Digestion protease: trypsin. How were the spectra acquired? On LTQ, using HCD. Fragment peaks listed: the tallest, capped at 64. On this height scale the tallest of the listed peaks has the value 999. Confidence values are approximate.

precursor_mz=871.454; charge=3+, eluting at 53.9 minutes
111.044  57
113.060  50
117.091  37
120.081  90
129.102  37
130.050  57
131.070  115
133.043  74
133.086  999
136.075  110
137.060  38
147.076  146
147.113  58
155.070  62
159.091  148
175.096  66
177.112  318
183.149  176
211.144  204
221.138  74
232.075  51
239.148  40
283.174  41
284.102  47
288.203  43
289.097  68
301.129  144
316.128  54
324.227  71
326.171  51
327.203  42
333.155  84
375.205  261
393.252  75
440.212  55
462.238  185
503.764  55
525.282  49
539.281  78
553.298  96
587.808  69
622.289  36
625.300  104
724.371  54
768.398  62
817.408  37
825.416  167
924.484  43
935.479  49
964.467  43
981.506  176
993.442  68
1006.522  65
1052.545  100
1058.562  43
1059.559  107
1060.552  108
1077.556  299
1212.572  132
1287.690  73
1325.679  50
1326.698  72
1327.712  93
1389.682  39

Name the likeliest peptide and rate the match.
IPDNLPLDGAAPLLC(cam)AGVTVYSPMK
How sure: 0.99

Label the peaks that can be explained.
y1 = 147.11, y3 = 375.21, y4 = 462.24, y5 = 625.30, y6 = 724.37, y7 = 825.42, y8 = 924.48, y9 = 981.51, y10 = 1052.55, y11 = 1212.57, y14^2 = 768.40, b2 = 211.14, b3 = 326.17, b4 = 440.21, b5 = 553.30, b9 = 935.48, b10 = 1006.52, b11 = 1077.56, b13 = 1287.69, y1-H2O = 129.10, a2 = 183.15, internal C(cam)A = 232.08, internal C(cam)AG = 289.10, internal LPL = 324.23, Imm-C(cam) = 133.04, Imm-Y = 136.08